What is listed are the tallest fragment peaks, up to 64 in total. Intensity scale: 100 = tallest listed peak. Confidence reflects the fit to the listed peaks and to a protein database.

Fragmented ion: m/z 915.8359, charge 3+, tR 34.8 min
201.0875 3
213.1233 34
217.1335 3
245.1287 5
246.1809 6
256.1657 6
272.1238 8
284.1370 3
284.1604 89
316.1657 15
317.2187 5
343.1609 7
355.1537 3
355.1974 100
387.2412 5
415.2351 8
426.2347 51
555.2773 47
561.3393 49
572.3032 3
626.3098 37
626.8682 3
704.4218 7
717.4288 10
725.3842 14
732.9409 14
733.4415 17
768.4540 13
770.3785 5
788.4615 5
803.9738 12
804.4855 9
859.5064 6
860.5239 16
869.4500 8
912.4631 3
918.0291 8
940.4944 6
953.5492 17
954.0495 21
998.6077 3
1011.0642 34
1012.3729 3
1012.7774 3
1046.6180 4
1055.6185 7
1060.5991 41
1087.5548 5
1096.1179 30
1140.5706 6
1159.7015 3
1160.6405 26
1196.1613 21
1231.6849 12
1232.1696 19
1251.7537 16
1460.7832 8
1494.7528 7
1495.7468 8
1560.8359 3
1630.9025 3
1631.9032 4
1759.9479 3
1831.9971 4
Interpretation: (+27.99)-ALAAAEAVDADLAAGRPVGPLAGVPFAVK 0.90
Calculated monoisotopic mass: 2744.4861 Da | Precursor error: -0.1 ppm | Explained intensity: 87% | Cleavages seen: 22 of 28 | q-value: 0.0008 | From protein: AtzE family amidohydrolase (CCNA_02696, A0A0H3CAH9) | Residues whose order the peaks leave open: A1-L2, P17-V18, P20-L21, G23-V24, P25-F26, V28-K29
Assigned peaks: y2 246.18, y3 317.22, y5 561.34, y7 717.43, y8 788.46, y10 998.61, y11 1055.62, y13 1251.75, y14++ 704.42, y15++ 732.94, y16++ 768.45, y17++ 803.97, y18++ 860.52, y19++ 918.03, y20++ 953.55, y21++ 1011.06, y22++ 1060.60, y23++ 1096.12, y24++ 1160.64, y25++ 1196.16, y26++ 1231.68, b2 213.12, b3 284.16, b4 355.20, b5 426.23, b6 555.28, b7 626.31, b8 725.38, b16 1494.75, a3 256.17, AE internal 201.09, PF-CO internal 217.13, PF internal 245.13, AAE internal 272.12, PFA internal 316.17, AAAE internal 343.16, VPFA internal 415.24, y15++ iso1 733.44, y20++ iso1 954.05, b16 iso1 1495.75

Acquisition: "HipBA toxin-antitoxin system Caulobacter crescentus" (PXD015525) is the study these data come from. The sample analysed here came from Caulobacter vibrioides NA1000. Recorded for this sample: strain: NA1000; material: cells; genotype: wild type; time: exponential phase; medium: PYE; extract: SCX fraction, IMAC phosphopeptide enrichment. The digestion used trypsin. Data were collected with HCD fragmentation on Q Exactive.